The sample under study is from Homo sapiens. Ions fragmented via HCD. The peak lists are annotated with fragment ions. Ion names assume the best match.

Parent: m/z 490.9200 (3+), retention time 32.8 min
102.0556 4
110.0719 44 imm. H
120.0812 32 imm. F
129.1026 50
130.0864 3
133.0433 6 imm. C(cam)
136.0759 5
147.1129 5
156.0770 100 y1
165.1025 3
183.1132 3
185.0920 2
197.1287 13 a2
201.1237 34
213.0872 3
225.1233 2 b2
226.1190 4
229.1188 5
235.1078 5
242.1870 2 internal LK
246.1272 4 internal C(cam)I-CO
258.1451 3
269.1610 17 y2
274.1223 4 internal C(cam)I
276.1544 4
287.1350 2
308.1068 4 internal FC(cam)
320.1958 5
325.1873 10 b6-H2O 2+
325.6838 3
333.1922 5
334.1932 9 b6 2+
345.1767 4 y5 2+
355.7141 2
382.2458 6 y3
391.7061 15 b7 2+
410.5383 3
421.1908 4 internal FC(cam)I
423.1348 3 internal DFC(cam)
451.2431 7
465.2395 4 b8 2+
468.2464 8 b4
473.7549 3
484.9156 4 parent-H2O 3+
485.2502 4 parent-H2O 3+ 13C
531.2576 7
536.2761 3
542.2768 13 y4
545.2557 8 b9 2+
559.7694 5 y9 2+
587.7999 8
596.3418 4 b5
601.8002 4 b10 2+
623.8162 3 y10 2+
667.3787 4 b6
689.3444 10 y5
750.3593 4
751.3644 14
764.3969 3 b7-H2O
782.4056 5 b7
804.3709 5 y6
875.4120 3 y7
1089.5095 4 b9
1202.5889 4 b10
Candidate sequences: {"(pyro)-QLKDKADFC(cam)IIH": 0.99}
Theoretical neutral mass: 1469.7337 Da
Mass error: +3.0 ppm
Cleavages seen: 10 of 11
Observed mass: 1469.738 Da
Residues the ladder does not order: Q1-L2